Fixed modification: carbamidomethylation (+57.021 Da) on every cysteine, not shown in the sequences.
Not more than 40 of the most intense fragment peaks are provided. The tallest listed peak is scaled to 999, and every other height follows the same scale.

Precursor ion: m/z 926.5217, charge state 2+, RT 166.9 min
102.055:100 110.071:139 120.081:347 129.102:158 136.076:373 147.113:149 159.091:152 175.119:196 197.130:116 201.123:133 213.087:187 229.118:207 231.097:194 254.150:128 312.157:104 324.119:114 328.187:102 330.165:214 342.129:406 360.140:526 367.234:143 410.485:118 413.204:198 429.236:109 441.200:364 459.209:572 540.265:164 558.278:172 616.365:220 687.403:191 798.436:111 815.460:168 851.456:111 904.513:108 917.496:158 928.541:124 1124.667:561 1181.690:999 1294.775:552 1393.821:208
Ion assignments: 147.113 = y1 +K | 616.365 = y6 | 687.403 = y7 +A | 815.460 = y8 +Q | 928.541 = y9 +I | 1124.667 = y11 +PV | 1181.690 = y12 +G | 1294.775 = y13 +L | 231.097 = b2 +ET | 360.140 = b3 +E | 459.209 = b4 +V | 558.278 = b5 +V | 129.102 = y1-H2O | 429.236 = y4-NH3 | 798.436 = y8-NH3 | 213.087 = b2-H2O | 342.129 = b3-H2O | 441.200 = b4-H2O | 540.265 = b5-H2O | 102.055 = a1 | 197.130 = int PV | 201.123 = int EV-CO | 229.118 = int EV | 254.150 = int GPV | 312.157 = int TEV-H2O | 328.187 = int EVV | 330.165 = int TEV | 367.234 = int VLGP
Proposed peptide: ETEVVLGPVIQAGLDALK
Reliability: 0.99
Modified residues: none; Calculated monoisotopic mass: 1851.0353 Da; Mass error: -3.5 ppm; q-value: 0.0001; Source protein: Uncharacterized protein (DPMN_034444, A0A9D4M7J5); Neutral mass: 1851.029 Da; Order taken from the database: E1-T2, P8-V9, G13-L17

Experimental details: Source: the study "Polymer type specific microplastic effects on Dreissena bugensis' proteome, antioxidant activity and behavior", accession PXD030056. Species of origin: Dreissena rostriformis bugensis. Sample conditions: material: digestive gland. The protein sample was treated with trypsin for digestion. Data were collected on Q Exactive HF-X.